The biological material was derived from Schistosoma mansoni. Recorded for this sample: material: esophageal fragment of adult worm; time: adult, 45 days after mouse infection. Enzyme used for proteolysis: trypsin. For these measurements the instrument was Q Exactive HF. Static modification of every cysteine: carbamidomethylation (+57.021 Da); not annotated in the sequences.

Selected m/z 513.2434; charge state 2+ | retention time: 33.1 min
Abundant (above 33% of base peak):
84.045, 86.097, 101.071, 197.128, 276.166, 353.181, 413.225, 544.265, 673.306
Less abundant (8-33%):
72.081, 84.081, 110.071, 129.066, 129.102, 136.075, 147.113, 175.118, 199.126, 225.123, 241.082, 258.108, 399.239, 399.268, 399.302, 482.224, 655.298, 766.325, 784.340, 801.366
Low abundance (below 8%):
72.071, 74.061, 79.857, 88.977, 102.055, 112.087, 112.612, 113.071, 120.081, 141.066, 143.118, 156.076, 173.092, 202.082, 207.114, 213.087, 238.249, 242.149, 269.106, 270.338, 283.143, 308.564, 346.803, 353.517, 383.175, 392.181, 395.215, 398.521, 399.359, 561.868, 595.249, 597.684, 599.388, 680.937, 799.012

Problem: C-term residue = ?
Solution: R (arginine).

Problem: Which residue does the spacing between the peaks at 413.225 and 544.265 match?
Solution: A gap of 131.040 fits methionine (M), residue mass 131.040.

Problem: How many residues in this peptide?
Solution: 8 residues in total.

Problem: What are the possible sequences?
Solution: (pyro)-QLQEMHTR
ID confidence: very high

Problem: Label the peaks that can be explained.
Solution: 175.12 [y1] | 276.17 [y2] | 413.23 [y3] | 544.27 [y4] | 673.31 [y5] | 801.37 [y6] | 225.12 [b2] | 353.18 [b3] | 482.22 [b4] | 395.22 [y3-H2O] | 655.30 [y5-H2O] | 784.34 [y6-NH3] | 392.18 [y6-H2O(2+)] | 207.11 [b2-H2O] | 595.25 [b5-H2O] | 84.05 [a1] | 197.13 [a2] | 242.15 [int LQ] | 258.11 [int QE] | 269.11 [int MH] | 74.06 [imm T] | 86.10 [imm L/I] | 101.07 [imm Q] | 102.06 [imm E] | 110.07 [imm H] | 112.09 [imm R-NH3]

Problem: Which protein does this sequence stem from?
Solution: Glutathione peroxidase (GPX1, Q00277), residues 52 to 59; it is shared, with other genes numbering 1.

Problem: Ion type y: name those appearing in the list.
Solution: y1, y2, y3, y4, y5 and y6.